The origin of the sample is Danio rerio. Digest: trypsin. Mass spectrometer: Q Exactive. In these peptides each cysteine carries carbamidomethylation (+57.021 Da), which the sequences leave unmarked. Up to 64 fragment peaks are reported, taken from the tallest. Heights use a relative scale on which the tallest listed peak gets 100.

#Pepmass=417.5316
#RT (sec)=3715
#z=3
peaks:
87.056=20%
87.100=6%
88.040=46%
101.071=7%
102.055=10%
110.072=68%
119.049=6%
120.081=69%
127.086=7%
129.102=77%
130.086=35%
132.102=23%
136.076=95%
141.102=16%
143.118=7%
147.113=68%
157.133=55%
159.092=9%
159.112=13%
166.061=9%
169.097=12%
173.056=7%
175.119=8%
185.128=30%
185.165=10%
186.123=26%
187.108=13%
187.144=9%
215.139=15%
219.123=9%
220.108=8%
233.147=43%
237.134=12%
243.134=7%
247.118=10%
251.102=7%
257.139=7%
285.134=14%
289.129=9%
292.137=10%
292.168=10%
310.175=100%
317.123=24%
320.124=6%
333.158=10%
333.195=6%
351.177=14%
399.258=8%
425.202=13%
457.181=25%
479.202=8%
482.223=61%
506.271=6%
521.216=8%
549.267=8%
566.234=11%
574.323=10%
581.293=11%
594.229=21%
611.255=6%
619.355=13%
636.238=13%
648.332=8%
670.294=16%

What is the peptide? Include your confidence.
1) NVHFGDVGDYK (very high, 99%)

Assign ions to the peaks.
a1 = 87.056, imm. D = 88.040, imm. H = 110.072, imm. F = 120.081, y1-H2O = 129.102, y1-NH3 = 130.086, imm. Y = 136.076, y1 = 147.113, internal GD = 173.056, a2 = 186.123, internal VH = 237.134, internal HF-CO = 257.139, internal HF = 285.134, y2-H2O = 292.168, y2 = 310.175, internal FGD = 320.124, b3 = 351.177, y3 = 425.202, internal HFGD = 457.181, y4 = 482.223, y5 = 581.293, b6 = 670.294

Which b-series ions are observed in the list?
b3 and b6.

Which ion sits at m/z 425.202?
m/z 425.202 is y3: the last 3 residues (DYK), charge 1+.

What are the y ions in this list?
y1, y2, y3, y4 and y5.

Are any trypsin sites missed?
No missed cleavages.